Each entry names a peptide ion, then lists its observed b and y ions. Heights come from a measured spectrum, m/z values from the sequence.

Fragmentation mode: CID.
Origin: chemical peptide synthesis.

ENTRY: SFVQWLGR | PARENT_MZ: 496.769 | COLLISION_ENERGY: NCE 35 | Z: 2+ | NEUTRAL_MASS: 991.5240
Mass | I | Annotation
---: | ---: | ---:
175.119 | 4 | y1+
232.140 | 46 | y2+
235.108 | 70 | b2+
330.185 | 2 | y5++
334.176 | 43 | b3+
345.224 | 32 | y3+
379.719 | 62 | y6++
453.253 | 6 | y7++
462.235 | 25 | b4+
531.304 | 83 | y4+
648.314 | 18 | b5+
659.362 | 100 | y5+
758.431 | 98 | y6+
761.398 | 35 | b6+
818.420 | 6 | b7+

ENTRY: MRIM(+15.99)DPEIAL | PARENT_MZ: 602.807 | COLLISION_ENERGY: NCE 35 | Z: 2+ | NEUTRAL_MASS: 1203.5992
Mass | I | Annotation
---: | ---: | ---:
203.139 | 10 | y2+
316.223 | 1 | y3+
445.266 | 1 | y4+
501.741 | 35 | b8++
537.287 | 100 | y9++
542.318 | 7 | y5+
548.268 | 3 | b4+
657.345 | 2 | y6+
663.295 | 8 | b5+
889.391 | 7 | b7+
1002.475 | 32 | b8+
1073.566 | 4 | y9+

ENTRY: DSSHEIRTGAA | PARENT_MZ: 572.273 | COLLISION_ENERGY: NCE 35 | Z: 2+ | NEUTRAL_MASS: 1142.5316
Mass | I | Annotation
---: | ---: | ---:
218.114 | 3 | y3+
319.161 | 4 | y4+
413.196 | 7 | b7++
427.157 | 18 | b4+
427.728 | 100 | y8++
463.720 | 5 | b8++
471.244 | 38 | y9++
475.262 | 40 | y5+
492.231 | 28 | b9++
514.760 | 74 | y10++
527.749 | 88 | b10++
556.200 | 36 | b5+
588.346 | 64 | y6+
669.284 | 18 | b6+
717.389 | 79 | y7+
825.385 | 11 | b7+
854.448 | 14 | y8+
926.433 | 4 | b8+
941.480 | 4 | y9+
983.454 | 2 | b9+

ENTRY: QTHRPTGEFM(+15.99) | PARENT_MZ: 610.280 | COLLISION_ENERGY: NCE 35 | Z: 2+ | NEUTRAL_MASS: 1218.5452
Mass | I | Annotation
---: | ---: | ---:
230.114 | 2 | b2+
313.122 | 48 | y2+
367.172 | 6 | b3+
454.223 | 3 | b8++
495.727 | 100 | y8++
499.186 | 10 | y4+
523.274 | 33 | b4+
527.757 | 30 | b9++
546.251 | 18 | y9++
697.286 | 69 | y6+
721.374 | 5 | b6+
778.395 | 2 | b7+
853.387 | 27 | y7+
907.438 | 22 | b8+
990.446 | 26 | y8+
1054.506 | 14 | b9+

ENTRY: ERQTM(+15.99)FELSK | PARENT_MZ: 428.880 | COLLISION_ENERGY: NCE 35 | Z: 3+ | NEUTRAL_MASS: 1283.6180
Mass | I | Annotation
---: | ---: | ---:
147.113 | 4 | y1+
234.145 | 11 | y2+
312.174 | 21 | y5++
331.650 | 10 | b5++
347.229 | 31 | y3+
385.691 | 13 | y6++
405.184 | 6 | b6++
414.210 | 3 | b3+
436.215 | 3 | y7++
469.705 | 1 | b7++
476.271 | 27 | y4+
500.244 | 1 | y8++
515.257 | 3 | b4+
526.247 | 3 | b8++
569.763 | 1 | b9++
623.340 | 100 | y5+
662.293 | 1 | b5+
770.375 | 4 | y6+

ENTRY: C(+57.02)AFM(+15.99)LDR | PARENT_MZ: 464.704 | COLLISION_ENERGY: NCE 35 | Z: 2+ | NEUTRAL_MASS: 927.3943
Mass | I | Annotation
---: | ---: | ---:
175.119 | 17 | y1+
232.075 | 25 | b2+
275.636 | 1 | y4++
290.146 | 13 | y2+
349.171 | 16 | y5++
379.143 | 22 | b3+
384.689 | 2 | y6++
403.230 | 24 | y3+
526.179 | 9 | b4+
550.265 | 32 | y4+
639.263 | 5 | b5+
697.334 | 100 | y5+
754.290 | 18 | b6+
768.371 | 7 | y6+

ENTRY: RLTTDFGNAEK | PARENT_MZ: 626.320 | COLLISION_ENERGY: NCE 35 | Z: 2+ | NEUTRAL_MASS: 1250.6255
Mass | I | Annotation
---: | ---: | ---:
270.192 | 1 | b2+
276.155 | 6 | y2+
347.193 | 6 | y3+
371.240 | 3 | b3+
390.680 | 2 | y7++
396.206 | 2 | b7++
453.227 | 3 | b8++
461.235 | 3 | y4+
472.288 | 4 | b4+
488.746 | 19 | b9++
518.257 | 9 | y5+
553.267 | 3 | b10++
587.315 | 100 | b5+
665.325 | 74 | y6+
734.383 | 15 | b6+
780.352 | 4 | y7+
791.405 | 11 | b7+
881.400 | 2 | y8+
905.448 | 22 | b8+
976.485 | 27 | b9+
982.448 | 3 | y9+
1095.532 | 4 | y10+
1105.527 | 41 | b10+